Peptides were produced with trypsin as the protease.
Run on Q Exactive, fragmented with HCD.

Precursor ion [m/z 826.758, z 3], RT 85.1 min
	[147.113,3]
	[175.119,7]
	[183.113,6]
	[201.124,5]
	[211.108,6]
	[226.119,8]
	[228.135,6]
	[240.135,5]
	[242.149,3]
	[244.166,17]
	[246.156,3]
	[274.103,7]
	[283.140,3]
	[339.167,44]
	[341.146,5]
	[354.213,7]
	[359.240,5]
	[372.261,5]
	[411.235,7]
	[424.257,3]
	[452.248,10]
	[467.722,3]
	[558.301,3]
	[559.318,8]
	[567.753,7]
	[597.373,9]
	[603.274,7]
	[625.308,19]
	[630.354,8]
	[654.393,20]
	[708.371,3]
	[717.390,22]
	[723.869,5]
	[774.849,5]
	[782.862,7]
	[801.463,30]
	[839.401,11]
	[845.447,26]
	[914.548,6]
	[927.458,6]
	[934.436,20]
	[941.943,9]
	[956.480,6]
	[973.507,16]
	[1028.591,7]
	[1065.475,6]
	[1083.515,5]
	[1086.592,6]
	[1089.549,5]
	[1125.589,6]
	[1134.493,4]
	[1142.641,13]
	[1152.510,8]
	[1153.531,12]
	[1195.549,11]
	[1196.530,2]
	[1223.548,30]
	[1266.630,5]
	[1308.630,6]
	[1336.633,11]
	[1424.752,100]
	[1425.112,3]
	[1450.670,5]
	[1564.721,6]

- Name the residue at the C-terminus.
  Lysine (K)

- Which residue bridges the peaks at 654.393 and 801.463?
  Gap of 147.070 observed, consistent with residue mass 147.068 for phenylalanine (F).

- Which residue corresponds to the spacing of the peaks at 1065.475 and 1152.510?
  Taking the difference yields 87.035, in agreement with serine (S), residue mass 87.032.

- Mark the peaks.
  147.113 [y1]; 242.149 [y4-NH3^2+]; 244.166 [y2]; 283.140 [internal-GPQ]; 341.146 [b3]; 354.213 [internal-PQK]; 372.261 [y3]; 411.235 [internal-GPQK]; 467.722 [b8^2+]; 567.753 [b10-H2O^2+]; 597.373 [y5]; 603.274 [b11-H2O^2+]; 625.308 [b5]; 654.393 [y6]; 782.862 [b14^2+]; 801.463 [y7]; 839.401 [b15^2+]; 914.548 [y8]; 934.436 [b8]; 1028.591 [y9]; 1065.475 [b9]; 1134.493 [b10-H2O]; 1142.641 [y10]; 1152.510 [b10]; 1195.549 [a11]; 1223.548 [b11]; 1308.630 [a12]; 1336.633 [b12]; 1450.670 [b13]; 1564.721 [b14]

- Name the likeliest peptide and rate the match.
  1. (-17.03)-QTQQRPPDMSALNNLFGPQKPK [very strong, 99%]

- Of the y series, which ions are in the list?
  y1, y2, y3, y5, y6, y7, y8, y9 and y10.

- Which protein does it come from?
  SCY1-like protein 2 (Scyl2, A0A0G2JVC2), residues 833 to 854.

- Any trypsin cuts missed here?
  There are none.